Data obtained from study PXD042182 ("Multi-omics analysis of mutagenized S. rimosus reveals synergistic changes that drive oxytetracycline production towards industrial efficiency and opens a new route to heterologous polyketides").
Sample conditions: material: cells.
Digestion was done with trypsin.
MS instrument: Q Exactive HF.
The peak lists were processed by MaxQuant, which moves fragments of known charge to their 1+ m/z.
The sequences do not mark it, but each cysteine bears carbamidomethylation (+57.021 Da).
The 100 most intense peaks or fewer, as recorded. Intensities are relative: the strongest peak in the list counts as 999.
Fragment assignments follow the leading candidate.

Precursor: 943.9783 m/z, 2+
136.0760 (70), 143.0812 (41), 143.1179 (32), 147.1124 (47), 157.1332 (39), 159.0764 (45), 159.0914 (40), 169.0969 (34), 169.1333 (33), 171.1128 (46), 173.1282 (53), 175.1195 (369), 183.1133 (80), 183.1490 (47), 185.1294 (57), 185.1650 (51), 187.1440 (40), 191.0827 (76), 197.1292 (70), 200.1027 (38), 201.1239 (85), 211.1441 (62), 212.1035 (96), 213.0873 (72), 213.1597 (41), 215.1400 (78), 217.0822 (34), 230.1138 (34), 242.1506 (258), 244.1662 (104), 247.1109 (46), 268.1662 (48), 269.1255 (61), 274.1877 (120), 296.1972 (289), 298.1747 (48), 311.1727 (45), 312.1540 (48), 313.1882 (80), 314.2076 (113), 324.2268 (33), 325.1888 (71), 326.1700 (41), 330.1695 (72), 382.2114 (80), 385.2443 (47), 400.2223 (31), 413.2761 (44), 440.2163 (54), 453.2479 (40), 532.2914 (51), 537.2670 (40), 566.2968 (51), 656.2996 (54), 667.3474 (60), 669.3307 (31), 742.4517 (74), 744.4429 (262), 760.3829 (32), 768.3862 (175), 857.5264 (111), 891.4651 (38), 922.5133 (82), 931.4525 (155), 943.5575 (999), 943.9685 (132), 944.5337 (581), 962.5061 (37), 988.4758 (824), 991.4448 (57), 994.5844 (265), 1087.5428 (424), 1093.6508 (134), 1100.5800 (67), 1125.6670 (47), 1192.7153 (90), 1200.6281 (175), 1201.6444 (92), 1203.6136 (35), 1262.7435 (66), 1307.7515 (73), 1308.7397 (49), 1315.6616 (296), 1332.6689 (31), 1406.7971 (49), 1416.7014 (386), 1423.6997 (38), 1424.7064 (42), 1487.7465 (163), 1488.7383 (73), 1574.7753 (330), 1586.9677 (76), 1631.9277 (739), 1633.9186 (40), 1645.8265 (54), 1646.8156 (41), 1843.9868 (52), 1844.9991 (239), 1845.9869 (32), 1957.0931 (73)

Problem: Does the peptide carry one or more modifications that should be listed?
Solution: No, there is none to report.

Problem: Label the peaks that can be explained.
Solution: y1 +R (175.1195), y4 +YLD (566.2968), y5 +T (667.3474), y6 +T (768.3862), y7 +Y (931.4525), y8 +G (988.4758), y9 +V (1087.5428), y10 +L (1200.6281), y11 +D (1315.6616), y12 +T (1416.7014), y13 +A (1487.7465), y14 +S (1574.7753), y15 +A (1645.8265), b3 +GAL (242.1506), b4 +A (313.1882), b5 +S (400.2223), b5-H2O (382.2114), b6-H2O (453.2479), b8-H2O (669.3307), AL-CO internal (157.1332), AS internal (159.0764), AL internal (185.1294), LV-CO internal (185.1650), ASA-H2O internal (212.1035), LV internal (213.1597), TD internal (217.0822), ASA internal (230.1138), TDL-H2O internal (312.1540), TDL internal (330.1695), imm. Y (136.0760), y13 isotope (1488.7383)

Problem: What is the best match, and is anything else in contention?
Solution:
- GALASATDLVGYTTYLDR, firm

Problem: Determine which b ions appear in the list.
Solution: b3, b4 and b5.

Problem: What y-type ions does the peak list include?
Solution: y1, y4, y5, y6, y7, y8, y9, y10, y11, y12, y13, y14 and y15.